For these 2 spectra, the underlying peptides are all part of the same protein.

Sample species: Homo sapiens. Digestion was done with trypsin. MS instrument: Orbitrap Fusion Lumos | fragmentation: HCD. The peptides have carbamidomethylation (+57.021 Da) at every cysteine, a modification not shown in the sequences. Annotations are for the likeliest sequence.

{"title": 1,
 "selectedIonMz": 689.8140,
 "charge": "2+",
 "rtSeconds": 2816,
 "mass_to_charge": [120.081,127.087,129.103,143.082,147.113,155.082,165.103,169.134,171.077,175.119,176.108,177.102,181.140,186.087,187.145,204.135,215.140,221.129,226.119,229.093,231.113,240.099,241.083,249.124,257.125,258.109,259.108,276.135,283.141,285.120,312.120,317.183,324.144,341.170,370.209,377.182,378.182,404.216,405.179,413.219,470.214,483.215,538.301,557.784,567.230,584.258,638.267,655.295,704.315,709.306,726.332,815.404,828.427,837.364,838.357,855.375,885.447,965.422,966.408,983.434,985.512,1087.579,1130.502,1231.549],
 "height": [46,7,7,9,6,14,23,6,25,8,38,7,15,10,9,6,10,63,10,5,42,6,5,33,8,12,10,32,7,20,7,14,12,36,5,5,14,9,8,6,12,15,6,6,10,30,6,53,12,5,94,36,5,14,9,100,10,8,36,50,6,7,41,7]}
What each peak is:
y(1)	181.140
y(2)	341.170
y(3)	470.214
y(4)	584.258
y(5)	655.295
y(6)	726.332
y(7)	855.375
y(8)	983.434
y(9)	1130.502
y(10)	1231.549
b(2)	249.124
y(2)-NH3	324.144
y(4)-NH3	567.230
y(5)-NH3	638.267
y(6)-NH3	709.306
y(7)-H2O	837.364
y(8)-H2O	965.422
y(8)-NH3	966.408
y(8)-H2O^2	483.215
b(2)-H2O	231.113
b(3)-H2O	378.182
a(2)	221.129
internal AA	143.082
internal AN	186.087
internal QE-H2O	240.099
internal AAN	257.125
internal QE	258.109
internal FQ	276.135
internal TFQ	377.182
internal FQE	405.179
F immonium	120.081
Sequence: FTFQEAANECR[+6.0201]
Conf.: 0.99
Alternative assignments: none found

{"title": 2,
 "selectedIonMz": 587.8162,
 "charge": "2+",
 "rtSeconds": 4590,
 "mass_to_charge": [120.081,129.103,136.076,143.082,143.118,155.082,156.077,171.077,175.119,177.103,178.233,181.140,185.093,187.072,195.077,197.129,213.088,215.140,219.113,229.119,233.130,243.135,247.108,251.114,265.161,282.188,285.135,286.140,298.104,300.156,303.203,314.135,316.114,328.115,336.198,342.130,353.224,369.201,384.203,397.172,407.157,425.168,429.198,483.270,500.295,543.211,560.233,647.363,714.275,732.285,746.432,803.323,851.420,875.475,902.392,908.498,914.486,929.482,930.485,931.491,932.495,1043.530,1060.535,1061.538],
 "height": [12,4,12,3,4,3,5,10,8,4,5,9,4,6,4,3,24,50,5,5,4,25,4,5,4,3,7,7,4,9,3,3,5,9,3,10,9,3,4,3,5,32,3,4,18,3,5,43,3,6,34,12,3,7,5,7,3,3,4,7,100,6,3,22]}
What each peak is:
y(1)	181.140
y(2)	282.188
y(3)	353.224
y(4)	500.295
y(5)	647.363
y(6)	746.432
y(7)	875.475
y(8)	932.495
y(9)	1061.538
b(2)	243.135
b(3)	300.156
b(4)	429.198
y(2)-NH3	265.161
y(3)-NH3	336.198
y(4)-NH3	483.270
y(8)-H2O	914.486
y(9)-H2O	1043.530
a(2)	215.140
internal EG	187.072
internal FA	219.113
internal EV	229.119
internal GEV	286.140
internal EGE-H2O	298.104
internal EGE	316.114
F immonium	120.081
Sequence: LEGEVFFATR[+6.0201]
Conf.: 0.99
Alternative assignments: none found

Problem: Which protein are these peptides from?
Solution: Aggrecan core protein (ACAN, P16112).